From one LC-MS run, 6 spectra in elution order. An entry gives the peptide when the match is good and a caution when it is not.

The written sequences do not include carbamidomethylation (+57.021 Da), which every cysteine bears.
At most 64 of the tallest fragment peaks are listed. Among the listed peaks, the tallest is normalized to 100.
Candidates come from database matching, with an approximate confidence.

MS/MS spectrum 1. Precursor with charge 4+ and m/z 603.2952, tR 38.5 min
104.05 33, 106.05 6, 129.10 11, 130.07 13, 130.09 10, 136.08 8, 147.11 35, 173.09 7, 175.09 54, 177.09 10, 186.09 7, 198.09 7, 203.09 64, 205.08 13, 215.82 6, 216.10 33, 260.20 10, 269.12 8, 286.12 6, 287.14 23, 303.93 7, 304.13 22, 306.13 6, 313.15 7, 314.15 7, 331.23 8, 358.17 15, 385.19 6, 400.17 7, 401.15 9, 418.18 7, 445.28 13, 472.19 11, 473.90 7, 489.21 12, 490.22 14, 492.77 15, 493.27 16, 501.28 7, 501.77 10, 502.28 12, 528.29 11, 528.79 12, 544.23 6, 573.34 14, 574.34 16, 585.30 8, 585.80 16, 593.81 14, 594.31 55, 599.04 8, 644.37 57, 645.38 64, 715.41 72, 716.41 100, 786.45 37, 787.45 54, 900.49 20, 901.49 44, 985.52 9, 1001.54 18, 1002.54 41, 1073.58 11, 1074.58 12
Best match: unknown

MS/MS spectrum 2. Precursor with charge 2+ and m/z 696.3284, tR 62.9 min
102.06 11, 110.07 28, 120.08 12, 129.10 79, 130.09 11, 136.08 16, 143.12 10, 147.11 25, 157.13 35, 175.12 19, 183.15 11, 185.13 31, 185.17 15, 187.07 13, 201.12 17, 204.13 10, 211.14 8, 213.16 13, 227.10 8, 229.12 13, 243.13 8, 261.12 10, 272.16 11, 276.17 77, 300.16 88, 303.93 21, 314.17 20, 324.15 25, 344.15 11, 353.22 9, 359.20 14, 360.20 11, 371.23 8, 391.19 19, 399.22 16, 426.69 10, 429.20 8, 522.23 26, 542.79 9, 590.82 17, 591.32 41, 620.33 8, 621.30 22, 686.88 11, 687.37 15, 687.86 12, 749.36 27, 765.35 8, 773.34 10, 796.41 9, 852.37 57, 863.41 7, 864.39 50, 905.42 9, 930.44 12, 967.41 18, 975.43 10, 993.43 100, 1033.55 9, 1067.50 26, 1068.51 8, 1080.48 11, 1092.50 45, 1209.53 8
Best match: ADIVEN[Deamidated]QVMDTR - firm, 98%
Molecular formula: C56H94N16O23S | Precursor error: +1.7 ppm | Share of listed intensity explained: 41% | Protein's organism: Mus musculus | Order not shown by the fragments: A1-D2
Fragment annotation:
- imm. E, 102.06
- y1, 175.12
- b2, 187.07
- a3, 272.16
- y2, 276.17
- b3, 300.16
- VEN[Deamidated] internal, 344.15
- a4, 371.23
- y3, 391.19
- b4, 399.22
- y4, 522.23
- y5, 621.30
- y6, 749.36
- y7, 864.39
- y8-H2O, 975.43
- y8, 993.43
- y9, 1092.50

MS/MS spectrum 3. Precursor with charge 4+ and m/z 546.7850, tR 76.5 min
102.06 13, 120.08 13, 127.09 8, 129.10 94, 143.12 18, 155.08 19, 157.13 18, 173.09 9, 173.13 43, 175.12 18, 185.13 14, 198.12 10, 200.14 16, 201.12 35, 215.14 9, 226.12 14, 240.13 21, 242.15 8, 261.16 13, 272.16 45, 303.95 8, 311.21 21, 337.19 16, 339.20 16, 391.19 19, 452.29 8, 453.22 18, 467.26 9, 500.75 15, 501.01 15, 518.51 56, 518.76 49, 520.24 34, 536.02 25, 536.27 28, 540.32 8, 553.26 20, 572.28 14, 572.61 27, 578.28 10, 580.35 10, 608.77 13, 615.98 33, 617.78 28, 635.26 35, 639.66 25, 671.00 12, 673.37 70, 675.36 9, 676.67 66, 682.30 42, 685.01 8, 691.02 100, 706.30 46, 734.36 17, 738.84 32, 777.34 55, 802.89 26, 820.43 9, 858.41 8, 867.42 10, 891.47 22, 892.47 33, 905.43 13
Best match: LAT[Dehydrated]ALQKLEEAEKAADESER - good, 85%
Molecular formula: C92H154N26O35 | Precursor error: +1.8 ppm | Share of listed intensity explained: 56% | Order not shown by the fragments: A11-E12, S18-E19
Fragment annotation:
- imm. E, 102.06
- AT[Dehydrated]-CO internal, 127.09
- AT[Dehydrated] internal, 155.08
- a2, 157.13
- y1, 175.12
- b2, 185.13
- KA internal, 200.14
- AT[Dehydrated]A internal, 226.12
- LQ internal, 242.15
- a4, 311.21
- b4, 339.20
- y3, 391.19
- b5, 452.29
- y8++, 453.22
- y18++++, 500.75
- y18++++ iso1, 501.01
- y19++++, 518.51
- y19++++ iso1, 518.76
- y4, 520.24
- y10++, 553.26
- y15+++, 578.28
- b6, 580.35
- y11-H2O++, 608.77
- y16+++, 615.98
- y11++, 617.78
- y5, 635.26
- y17+++, 639.66
- y12++, 682.30
- y19+++, 691.02
- y6, 706.30
- y13++, 738.84
- y7, 777.34
- y14++, 802.89
- y15-NH3++, 858.41
- y8, 905.43

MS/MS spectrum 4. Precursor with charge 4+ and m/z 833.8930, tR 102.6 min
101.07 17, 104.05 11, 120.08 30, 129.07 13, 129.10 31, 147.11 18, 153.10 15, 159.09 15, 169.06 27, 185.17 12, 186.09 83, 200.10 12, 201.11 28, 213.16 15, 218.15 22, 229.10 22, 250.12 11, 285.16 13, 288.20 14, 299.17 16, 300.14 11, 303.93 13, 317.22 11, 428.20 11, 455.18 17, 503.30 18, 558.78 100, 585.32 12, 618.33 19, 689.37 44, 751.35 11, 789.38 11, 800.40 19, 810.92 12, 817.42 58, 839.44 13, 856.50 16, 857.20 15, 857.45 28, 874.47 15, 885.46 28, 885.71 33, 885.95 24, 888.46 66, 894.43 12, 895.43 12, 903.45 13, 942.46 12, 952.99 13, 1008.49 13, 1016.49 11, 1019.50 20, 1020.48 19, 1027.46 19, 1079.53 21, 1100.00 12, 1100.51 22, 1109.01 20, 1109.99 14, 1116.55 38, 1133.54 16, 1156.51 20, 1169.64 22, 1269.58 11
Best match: GQLSDDEKFLFVDKNFMN[Deamidated]SPMAQADWVAK - tentative, 60% / GQLSDDEKFLFVDKN[Deamidated]FMNSPMAQADWVAK - speculative, 25%
The site of the modification is ambiguous.
Protein's organism: Mus musculus
Fragment annotation for the leading candidate:
- imm. Q, 101.07
- imm. M, 104.05
- imm. F, 120.08
- y1-H2O, 129.10
- y1, 147.11
- imm. W, 159.09
- b2-NH3, 169.06
- b2, 186.09
- AQ internal, 200.10
- PM-CO internal, 201.11
- y2, 218.15
- PM internal, 229.10
- b3, 299.17
- PMA internal, 300.14
- y3, 317.22
- b8-H2O++, 428.20
- y4, 503.30
- y10++, 558.78
- y5, 618.33
- y6, 689.37
- y7-NH3, 800.40
- y7, 817.42
- y8, 888.46
- b16++, 942.46
- y9, 1019.50
- b19-H2O++, 1100.00
- y19++, 1100.51
- b19++, 1109.01
- y10, 1116.55
- b10, 1133.54

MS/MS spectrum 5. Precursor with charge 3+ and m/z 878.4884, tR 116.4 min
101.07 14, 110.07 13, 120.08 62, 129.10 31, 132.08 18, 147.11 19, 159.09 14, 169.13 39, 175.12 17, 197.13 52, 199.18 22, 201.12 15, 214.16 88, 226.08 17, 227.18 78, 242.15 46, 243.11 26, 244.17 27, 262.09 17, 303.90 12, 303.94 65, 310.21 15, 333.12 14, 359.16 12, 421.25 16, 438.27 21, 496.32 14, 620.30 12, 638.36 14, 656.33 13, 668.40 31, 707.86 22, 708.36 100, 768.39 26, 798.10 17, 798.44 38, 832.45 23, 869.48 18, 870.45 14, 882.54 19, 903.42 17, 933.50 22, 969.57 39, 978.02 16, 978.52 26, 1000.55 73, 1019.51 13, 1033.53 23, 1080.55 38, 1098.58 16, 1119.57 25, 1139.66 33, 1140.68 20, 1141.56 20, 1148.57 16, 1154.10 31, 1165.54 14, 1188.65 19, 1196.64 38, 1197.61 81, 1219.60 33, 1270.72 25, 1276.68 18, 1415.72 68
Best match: QIPVLQTNN[Deamidated]GPSLMGLSTIATHLVK - fair, 70% / QIPVLQTN[Deamidated]NGPSLMGLSTIATHLVK - speculative, 15%
The site of the modification is ambiguous.
Protein's organism: Mus musculus
Fragment annotation for the leading candidate:
- a1, 101.07
- imm. H, 110.07
- y1-H2O, 129.10
- y1, 147.11
- a2, 214.16
- b2, 242.15
- IPV internal, 310.21
- b4-NH3, 421.25
- b4, 438.27
- y4, 496.32
- y6, 668.40
- y23+++, 798.10
- y8, 882.54
- y9, 969.57
- y19++, 978.02
- y19++ iso1, 978.52
- y20-NH3++, 1033.53
- y21++, 1098.58
- y11, 1139.66
- y23++, 1196.64
- y12, 1270.72

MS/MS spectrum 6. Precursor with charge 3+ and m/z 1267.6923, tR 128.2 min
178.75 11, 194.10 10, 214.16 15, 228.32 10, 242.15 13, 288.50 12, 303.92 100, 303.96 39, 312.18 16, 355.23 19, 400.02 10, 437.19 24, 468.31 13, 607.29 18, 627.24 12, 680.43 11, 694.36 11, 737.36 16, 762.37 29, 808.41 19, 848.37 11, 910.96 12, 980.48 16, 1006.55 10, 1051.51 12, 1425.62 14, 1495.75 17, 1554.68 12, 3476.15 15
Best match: QILLLDLSTGSILWSQPLPSLPGGPPSTSLMTADHR selected as M+2 - tentative, 60%
Fragment annotation:
- a2, 214.16
- b2, 242.15
- y2, 312.18
- b3, 355.23
- b4, 468.31
- y15++, 762.37
- y18++, 910.96
- y29++, 1495.75

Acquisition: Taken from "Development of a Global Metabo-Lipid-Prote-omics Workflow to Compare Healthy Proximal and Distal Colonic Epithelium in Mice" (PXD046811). Taxonomy: Mus musculus. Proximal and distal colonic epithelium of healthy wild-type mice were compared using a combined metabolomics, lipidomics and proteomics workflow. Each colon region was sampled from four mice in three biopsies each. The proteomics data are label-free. Recorded for this sample: genotype: wild type; health: healthy. Enzyme used for proteolysis: trypsin. Measured on Q Exactive HF-X (HCD).